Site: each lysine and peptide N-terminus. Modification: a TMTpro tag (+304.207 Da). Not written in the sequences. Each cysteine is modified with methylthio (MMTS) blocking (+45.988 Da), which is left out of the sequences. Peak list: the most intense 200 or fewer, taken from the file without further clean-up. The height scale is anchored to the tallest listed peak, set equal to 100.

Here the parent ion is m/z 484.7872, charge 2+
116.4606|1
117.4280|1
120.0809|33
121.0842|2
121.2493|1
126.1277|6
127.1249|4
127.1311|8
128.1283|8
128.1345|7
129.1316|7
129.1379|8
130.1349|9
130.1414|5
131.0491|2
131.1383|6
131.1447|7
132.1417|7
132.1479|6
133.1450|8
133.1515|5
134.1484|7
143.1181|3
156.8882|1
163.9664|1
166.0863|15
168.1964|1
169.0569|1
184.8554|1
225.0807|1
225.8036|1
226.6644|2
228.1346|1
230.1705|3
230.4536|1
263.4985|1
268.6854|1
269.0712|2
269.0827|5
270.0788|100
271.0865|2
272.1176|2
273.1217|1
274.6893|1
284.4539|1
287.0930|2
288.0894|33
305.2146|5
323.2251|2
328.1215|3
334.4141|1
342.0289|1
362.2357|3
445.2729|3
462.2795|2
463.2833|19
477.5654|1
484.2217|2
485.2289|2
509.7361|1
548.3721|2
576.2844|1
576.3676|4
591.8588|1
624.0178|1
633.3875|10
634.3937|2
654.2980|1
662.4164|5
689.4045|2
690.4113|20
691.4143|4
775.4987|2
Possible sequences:
1. GTLGGLF (very strong)
Modifications: only the fixed ones
Calculated monoisotopic mass: 967.5663 Da
Intensity explained: 54%
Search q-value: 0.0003
Cleavage: one end was not made by the enzyme
Ion assignments: {"120.0809": "Imm-F", "690.4113": "b5", "463.2833": "b2", "166.0863": "y1", "633.3875": "b4", "130.1349": "reporter ion", "128.1283": "reporter ion", "133.1450": "reporter ion", "129.1379": "reporter ion", "127.1311": "reporter ion", "131.1447": "reporter ion", "128.1345": "reporter ion", "134.1484": "reporter ion", "129.1316": "reporter ion", "132.1417": "reporter ion", "132.1479": "reporter ion", "131.1383": "reporter ion", "126.1277": "reporter ion", "305.2146": "whole tag", "130.1414": "reporter ion", "133.1515": "reporter ion", "662.4164": "a5", "576.3676": "b3", "691.4143": "b5 M+1", "127.1249": "reporter ion", "445.2729": "b2-H2O", "362.2357": "b1", "121.0842": "Imm-F M+1", "634.3937": "b4 M+1", "548.3721": "a3", "228.1346": "int(LGG)"}

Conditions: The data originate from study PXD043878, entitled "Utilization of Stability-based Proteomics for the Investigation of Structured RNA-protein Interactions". Derived from Homo sapiens. Protease for the digest: trypsin. The instrument in this experiment was Orbitrap Exploris 480; ions were fragmented by HCD.